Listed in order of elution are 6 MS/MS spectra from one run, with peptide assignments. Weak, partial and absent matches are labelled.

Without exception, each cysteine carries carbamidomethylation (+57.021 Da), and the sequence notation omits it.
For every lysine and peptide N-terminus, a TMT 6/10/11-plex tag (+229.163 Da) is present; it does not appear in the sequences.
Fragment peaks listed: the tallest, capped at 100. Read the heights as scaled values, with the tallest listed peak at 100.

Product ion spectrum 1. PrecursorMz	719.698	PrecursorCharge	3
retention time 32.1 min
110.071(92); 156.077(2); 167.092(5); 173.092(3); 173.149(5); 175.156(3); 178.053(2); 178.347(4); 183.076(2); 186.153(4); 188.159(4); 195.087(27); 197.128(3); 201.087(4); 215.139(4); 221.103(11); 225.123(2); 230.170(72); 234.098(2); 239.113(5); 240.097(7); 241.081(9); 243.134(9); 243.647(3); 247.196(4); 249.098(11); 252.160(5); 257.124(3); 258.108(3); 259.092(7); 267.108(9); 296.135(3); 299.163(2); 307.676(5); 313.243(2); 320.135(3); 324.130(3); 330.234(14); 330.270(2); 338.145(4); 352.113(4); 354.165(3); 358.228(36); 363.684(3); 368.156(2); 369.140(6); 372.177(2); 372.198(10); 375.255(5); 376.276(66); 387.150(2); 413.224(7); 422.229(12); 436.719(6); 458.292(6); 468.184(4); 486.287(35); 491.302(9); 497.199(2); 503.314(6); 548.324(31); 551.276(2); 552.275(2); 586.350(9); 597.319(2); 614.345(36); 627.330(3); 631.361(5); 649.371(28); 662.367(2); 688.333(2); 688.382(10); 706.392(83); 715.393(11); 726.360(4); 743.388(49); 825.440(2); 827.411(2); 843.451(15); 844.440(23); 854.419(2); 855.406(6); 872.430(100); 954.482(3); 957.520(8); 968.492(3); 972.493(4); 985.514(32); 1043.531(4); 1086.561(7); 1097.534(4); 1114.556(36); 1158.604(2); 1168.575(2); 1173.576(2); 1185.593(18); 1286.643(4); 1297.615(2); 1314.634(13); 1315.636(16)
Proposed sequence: QQQEELEAEHGTGDK (confidence 99%)
Molecular formula: C84[13C]8H147N23[15N]2O34; Calculated mass: 2156.0751 Da; Explained intensity: 89%; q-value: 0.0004; Organism: Homo sapiens
Peak assignments: {"110.071": "immonium H", "167.092": "internal-HG-CO", "173.092": "internal-EA-CO", "183.076": "internal-EA-H2O", "195.087": "internal-HG", "201.087": "internal-EA", "215.139": "internal-EL-CO", "225.123": "internal-EL-H2O", "230.170": "intact tag", "239.113": "internal-EH-CO", "240.097": "internal-QE-H2O", "241.081": "internal-EE-H2O", "243.134": "internal-EL", "249.098": "internal-EH-H2O", "257.124": "internal-QQ", "258.108": "internal-QE", "259.092": "internal-EE", "267.108": "internal-EH", "296.135": "internal-HGT", "320.135": "internal-AEH-H2O", "324.130": "internal-EHG", "330.234": "a1", "338.145": "internal-AEH", "354.165": "internal-EEL-H2O", "358.228": "b1", "369.140": "internal-QEE-H2O", "372.177": "internal-EEL", "376.276": "y1", "387.150": "internal-QEE", "413.224": "y6-H2O 2+", "422.229": "y6 2+", "458.292": "a2", "486.287": "b2", "491.302": "y2", "548.324": "y3", "586.350": "a3", "597.319": "b3-NH3", "614.345": "b3", "631.361": "y4-H2O", "649.371": "y4", "688.382": "y5-H2O", "706.392": "y5", "715.393": "a4", "743.388": "b4", "825.440": "y6-H2O", "843.451": "y6", "844.440": "a5", "854.419": "b5-H2O", "855.406": "b5-NH3", "872.430": "b5", "954.482": "y7-H2O", "957.520": "a6", "968.492": "b6-NH3", "972.493": "y7", "985.514": "b6", "1043.531": "y8", "1086.561": "a7", "1097.534": "b7-NH3", "1114.556": "b7", "1168.575": "b8-NH3", "1185.593": "b8", "1286.643": "a9", "1297.615": "b9-NH3", "1314.634": "b9", "1315.636": "b9 13C"}

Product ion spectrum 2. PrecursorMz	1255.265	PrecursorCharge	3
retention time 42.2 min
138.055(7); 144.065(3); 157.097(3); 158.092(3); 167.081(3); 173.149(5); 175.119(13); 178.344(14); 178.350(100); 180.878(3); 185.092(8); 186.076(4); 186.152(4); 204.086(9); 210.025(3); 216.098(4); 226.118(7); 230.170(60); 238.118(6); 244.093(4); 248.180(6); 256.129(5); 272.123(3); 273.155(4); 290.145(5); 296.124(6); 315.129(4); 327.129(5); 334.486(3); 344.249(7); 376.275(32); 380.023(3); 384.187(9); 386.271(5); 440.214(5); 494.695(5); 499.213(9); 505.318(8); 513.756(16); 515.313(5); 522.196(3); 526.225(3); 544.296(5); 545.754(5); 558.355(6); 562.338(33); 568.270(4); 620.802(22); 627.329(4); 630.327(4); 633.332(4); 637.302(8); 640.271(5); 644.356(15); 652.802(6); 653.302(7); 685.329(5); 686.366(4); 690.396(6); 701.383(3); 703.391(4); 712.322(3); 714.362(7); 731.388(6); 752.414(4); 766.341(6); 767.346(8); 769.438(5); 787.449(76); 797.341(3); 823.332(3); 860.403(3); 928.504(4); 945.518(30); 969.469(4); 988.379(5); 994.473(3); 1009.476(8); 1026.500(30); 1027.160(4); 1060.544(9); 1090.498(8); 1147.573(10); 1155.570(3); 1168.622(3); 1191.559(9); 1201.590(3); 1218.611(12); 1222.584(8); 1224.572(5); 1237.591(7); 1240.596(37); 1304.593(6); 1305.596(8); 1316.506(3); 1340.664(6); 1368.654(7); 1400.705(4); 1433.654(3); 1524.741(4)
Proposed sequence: REESPM[+15.9949]DVDQPSPSAQDTQSIASDGTPQGEK at M+2 (confidence 80%) or REESP[+15.9949]MDVDQPSPSAQDTQSIASDGTPQGEK at M+2 (confidence 15%)
The peaks do not settle the modification site.
Organism: Homo sapiens
Peak assignments under the best match: {"230.170": "intact tag", "238.118": "internal-PSA-H2O", "256.129": "internal-PSA", "272.123": "internal-SPS", "315.129": "internal-AQD", "376.275": "y1", "384.187": "internal-PSAQ", "386.271": "b1", "440.214": "internal-VDQP", "499.213": "internal-PSAQD", "505.318": "y2", "515.313": "b2", "545.754": "b7 2+", "562.338": "y3", "568.270": "internal-PSPSAQ", "627.329": "b3-NH3", "644.356": "b3", "652.802": "b9 2+", "653.302": "b9 2+ 13C", "690.396": "y4", "703.391": "a4", "714.362": "b4-NH3", "731.388": "b4", "769.438": "y5-H2O", "787.449": "y5", "945.518": "y7", "1026.500": "b7-CH4SO", "1060.544": "y8", "1090.498": "b7", "1147.573": "y9", "1201.590": "y10-NH3", "1218.611": "y10", "1240.596": "b9-CH4SO", "1304.593": "b9", "1305.596": "b9 13C", "1368.654": "b10-CH4SO"}

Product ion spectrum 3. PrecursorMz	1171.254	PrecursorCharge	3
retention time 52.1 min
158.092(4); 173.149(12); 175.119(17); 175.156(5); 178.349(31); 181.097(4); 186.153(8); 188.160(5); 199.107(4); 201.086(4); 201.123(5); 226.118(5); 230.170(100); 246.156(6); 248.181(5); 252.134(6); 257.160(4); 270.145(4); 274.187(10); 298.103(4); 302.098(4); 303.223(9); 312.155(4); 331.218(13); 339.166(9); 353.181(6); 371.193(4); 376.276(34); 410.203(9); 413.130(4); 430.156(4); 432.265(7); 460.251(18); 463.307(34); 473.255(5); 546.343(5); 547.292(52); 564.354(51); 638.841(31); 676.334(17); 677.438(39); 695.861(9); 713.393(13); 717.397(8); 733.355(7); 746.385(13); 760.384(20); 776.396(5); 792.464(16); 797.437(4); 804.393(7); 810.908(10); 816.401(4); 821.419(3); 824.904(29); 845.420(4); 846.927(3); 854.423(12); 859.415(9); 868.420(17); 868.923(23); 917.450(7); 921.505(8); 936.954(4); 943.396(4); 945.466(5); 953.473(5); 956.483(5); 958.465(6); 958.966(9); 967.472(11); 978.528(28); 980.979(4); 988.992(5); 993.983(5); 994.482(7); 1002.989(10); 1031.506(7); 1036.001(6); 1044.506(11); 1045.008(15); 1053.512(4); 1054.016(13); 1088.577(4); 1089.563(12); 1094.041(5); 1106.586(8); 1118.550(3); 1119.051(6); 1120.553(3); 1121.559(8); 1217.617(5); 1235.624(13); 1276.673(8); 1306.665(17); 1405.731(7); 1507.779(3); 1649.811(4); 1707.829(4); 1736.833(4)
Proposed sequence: TTDEGAKN[+0.9840]NEESPTATVAEQGEDITSK at M+1 (confidence 90%)
Molecular formula: C137[13C]12H243N34[15N]3O59; Calculated mass: 3509.7465 Da; Explained intensity: 70%; Organism: Homo sapiens
Peak assignments: {"181.097": "internal-PT-H2O", "199.107": "internal-PT", "201.086": "internal-AE", "201.123": "internal-TV", "230.170": "intact tag", "252.134": "internal-PTA-H2O", "270.145": "internal-PTA", "302.098": "internal-DEG", "303.223": "a1", "331.218": "b1", "371.193": "internal-PTAT", "376.276": "y1", "430.156": "internal-QGED", "432.265": "b2", "463.307": "y2", "546.343": "y3-H2O", "547.292": "b3", "564.354": "y3", "638.841": "b8 2+", "676.334": "b4", "677.438": "y4", "695.861": "b9 2+", "733.355": "b5", "760.384": "b10 2+", "776.396": "a6", "792.464": "y5", "804.393": "b6", "824.904": "b11 2+", "859.415": "b12-H2O 2+", "868.420": "b12 2+", "868.923": "b12 2+ 13C", "921.505": "y6", "958.465": "b14-H2O 2+", "958.966": "b14-NH3 2+", "967.472": "b14 2+", "978.528": "y7", "993.983": "b15-H2O 2+", "994.482": "b15-NH3 2+", "1002.989": "b15 2+", "1044.506": "b16-H2O 2+", "1045.008": "b16-NH3 2+", "1053.512": "b16 2+", "1054.016": "b16 2+ 13C", "1088.577": "y8-H2O", "1089.563": "y8-NH3", "1094.041": "b17-H2O 2+", "1106.586": "y8", "1217.617": "y9-H2O", "1235.624": "y9", "1276.673": "b8", "1306.665": "y10", "1405.731": "y11"}

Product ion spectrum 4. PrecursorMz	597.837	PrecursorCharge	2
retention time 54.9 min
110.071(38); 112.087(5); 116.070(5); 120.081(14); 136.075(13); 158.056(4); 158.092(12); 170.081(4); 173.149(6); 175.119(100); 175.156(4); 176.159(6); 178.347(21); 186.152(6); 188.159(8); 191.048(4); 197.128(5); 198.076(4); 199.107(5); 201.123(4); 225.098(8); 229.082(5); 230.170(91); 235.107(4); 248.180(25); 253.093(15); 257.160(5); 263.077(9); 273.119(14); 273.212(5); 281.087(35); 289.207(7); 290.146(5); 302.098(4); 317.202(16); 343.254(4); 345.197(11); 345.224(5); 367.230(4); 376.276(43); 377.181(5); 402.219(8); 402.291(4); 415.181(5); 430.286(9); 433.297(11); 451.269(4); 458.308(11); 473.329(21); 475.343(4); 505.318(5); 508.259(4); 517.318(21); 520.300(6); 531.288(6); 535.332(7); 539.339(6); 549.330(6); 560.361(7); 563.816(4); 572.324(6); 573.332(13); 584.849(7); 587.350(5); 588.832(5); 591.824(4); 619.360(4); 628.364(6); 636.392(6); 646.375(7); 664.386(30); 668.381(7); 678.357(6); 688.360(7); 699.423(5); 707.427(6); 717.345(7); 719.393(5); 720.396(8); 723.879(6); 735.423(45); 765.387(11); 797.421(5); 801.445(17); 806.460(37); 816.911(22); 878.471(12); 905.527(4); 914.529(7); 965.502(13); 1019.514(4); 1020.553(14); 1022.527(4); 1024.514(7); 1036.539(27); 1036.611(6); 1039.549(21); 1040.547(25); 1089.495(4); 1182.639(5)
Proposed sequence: SLSFAAVDR (confidence 99%)
Molecular formula: C50[13C]4H88N13[15N]O16; Calculated mass: 1193.6607 Da; Explained intensity: 42%; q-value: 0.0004
Peak assignments: {"112.087": "immonium R-NH3", "120.081": "immonium F", "158.092": "y1-NH3", "175.119": "y1", "230.170": "intact tag", "273.119": "y2-NH3", "289.207": "a1", "290.146": "y2", "317.202": "b1", "377.181": "internal-SFAA", "402.291": "a2", "430.286": "b2", "517.318": "b3", "531.288": "y5", "588.832": "prec-H2O 2+", "636.392": "a4", "646.375": "b4-H2O", "664.386": "b4", "678.357": "y6", "707.427": "a5", "735.423": "b5", "765.387": "y7", "806.460": "b6", "878.471": "y8", "905.527": "b7", "1020.553": "b8"}

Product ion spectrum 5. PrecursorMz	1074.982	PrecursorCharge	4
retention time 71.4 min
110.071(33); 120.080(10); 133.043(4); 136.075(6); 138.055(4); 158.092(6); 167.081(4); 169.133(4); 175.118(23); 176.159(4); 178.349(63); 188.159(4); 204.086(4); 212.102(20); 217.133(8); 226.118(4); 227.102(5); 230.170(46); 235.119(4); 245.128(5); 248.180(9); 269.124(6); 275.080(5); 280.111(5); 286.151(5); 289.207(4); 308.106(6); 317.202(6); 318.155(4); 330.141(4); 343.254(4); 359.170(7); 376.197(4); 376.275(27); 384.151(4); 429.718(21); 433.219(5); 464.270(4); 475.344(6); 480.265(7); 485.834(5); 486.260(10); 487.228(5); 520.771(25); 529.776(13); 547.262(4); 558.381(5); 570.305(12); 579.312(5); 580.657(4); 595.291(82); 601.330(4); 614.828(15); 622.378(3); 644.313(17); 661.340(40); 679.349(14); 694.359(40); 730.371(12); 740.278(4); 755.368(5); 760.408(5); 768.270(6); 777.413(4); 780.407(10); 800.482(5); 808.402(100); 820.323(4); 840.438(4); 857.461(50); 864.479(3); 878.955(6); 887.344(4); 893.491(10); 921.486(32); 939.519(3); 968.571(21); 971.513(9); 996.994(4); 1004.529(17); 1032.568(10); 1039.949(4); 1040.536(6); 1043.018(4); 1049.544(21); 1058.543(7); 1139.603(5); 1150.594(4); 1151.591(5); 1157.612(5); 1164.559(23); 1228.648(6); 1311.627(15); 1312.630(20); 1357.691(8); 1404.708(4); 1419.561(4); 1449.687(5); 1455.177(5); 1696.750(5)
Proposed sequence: SYDVNIQTGSNACNQPTHPNGDCSHFCFPVPNFQR at M+2 (confidence 80%) or another sequence or form (confidence 20%)
Peak assignments: {"110.071": "immonium H", "120.080": "immonium F", "133.043": "immonium C(cam)", "136.075": "immonium Y", "158.092": "y1-NH3", "175.118": "y1", "212.102": "internal-PN", "217.133": "internal-FP-CO", "226.118": "internal-QP", "230.170": "intact tag", "235.119": "internal-HP", "245.128": "internal-FP", "269.124": "internal-PNG", "275.080": "internal-CN", "280.111": "internal-FC-CO", "286.151": "y2-NH3", "289.207": "a1", "308.106": "internal-FC", "317.202": "b1", "330.141": "internal-GSNA", "359.170": "internal-PNF", "384.151": "internal-PNGD", "433.219": "y3-NH3", "480.265": "b2", "487.228": "internal-PNFQ", "547.262": "y4-NH3", "595.291": "b3", "644.313": "y5-NH3", "661.340": "y5", "694.359": "b4", "760.408": "y6", "780.407": "a5", "808.402": "b5", "840.438": "y7-NH3", "857.461": "y7", "893.491": "a6", "921.486": "b6", "1004.529": "y8", "1039.949": "y17 2+", "1049.544": "b7", "1150.594": "b8", "1151.591": "b8 13C", "1164.559": "y9", "1311.627": "y10", "1312.630": "y10 13C"}

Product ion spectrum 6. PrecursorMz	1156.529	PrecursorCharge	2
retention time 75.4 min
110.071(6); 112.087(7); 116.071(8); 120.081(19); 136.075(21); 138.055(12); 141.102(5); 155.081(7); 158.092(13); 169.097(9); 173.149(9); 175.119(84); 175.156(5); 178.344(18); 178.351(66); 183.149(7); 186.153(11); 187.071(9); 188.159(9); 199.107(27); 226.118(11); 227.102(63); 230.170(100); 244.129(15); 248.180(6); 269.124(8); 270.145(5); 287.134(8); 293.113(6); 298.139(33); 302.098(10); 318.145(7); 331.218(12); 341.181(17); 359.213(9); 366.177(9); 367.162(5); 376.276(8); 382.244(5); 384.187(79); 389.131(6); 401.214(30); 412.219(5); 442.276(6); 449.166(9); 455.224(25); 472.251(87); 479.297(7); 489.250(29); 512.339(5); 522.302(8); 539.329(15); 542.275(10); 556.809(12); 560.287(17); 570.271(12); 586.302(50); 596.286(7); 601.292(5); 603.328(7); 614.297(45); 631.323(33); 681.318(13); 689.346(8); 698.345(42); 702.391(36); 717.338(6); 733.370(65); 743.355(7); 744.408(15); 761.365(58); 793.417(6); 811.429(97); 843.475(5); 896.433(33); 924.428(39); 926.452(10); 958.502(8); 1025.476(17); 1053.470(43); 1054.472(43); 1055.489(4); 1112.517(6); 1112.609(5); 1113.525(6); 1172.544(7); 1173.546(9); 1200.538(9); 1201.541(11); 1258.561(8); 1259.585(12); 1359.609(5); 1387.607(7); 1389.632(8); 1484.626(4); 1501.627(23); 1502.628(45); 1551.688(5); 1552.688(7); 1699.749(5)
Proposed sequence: ED[-18.0106]GTFYEFGEDIPEAPER (confidence 70%) or EDGT[-18.0106]FYEFGEDIPEAPER (confidence 20%)
The peaks do not settle the modification site.
Organism: Homo sapiens
Peak assignments under the best match: {"112.087": "immonium R-NH3", "120.081": "immonium F", "136.075": "immonium Y", "141.102": "internal-AP-CO", "158.092": "y1-NH3", "169.097": "internal-AP", "175.119": "y1", "187.071": "internal-GE", "199.107": "internal-PE-CO", "227.102": "internal-PE", "230.170": "intact tag", "287.134": "y2-NH3", "293.113": "internal-YE", "298.139": "internal-PEA", "302.098": "internal-GED", "331.218": "a1", "359.213": "b1", "384.187": "y3-NH3", "401.214": "y3", "449.166": "internal-FGED", "455.224": "y4-NH3", "472.251": "y4", "586.302": "a4", "596.286": "b4-H2O", "601.292": "y5", "614.297": "b4", "681.318": "y6-NH3", "698.345": "y6", "733.370": "a5", "743.355": "b5-H2O", "761.365": "b5", "793.417": "y7-H2O", "811.429": "y7", "896.433": "a6", "924.428": "b6", "926.452": "y8", "1025.476": "a7", "1053.470": "b7", "1054.472": "b7 13C", "1055.489": "y9", "1112.517": "y10", "1113.525": "y10 13C", "1172.544": "a8", "1173.546": "a8 13C", "1200.538": "b8", "1201.541": "b8 13C", "1259.585": "y11", "1501.627": "b11", "1551.688": "y13", "1552.688": "y13 13C"}

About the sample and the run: Organisms in this study: Homo sapiens and Mus musculus. Sample conditions: material: patient-derived xenograft tumor; clinical group: ER-positive breast cancer; fraction: 04. Peptides were produced with trypsin as the protease. Spectra were acquired by HCD fragmentation; the instrument was LTQ Orbitrap.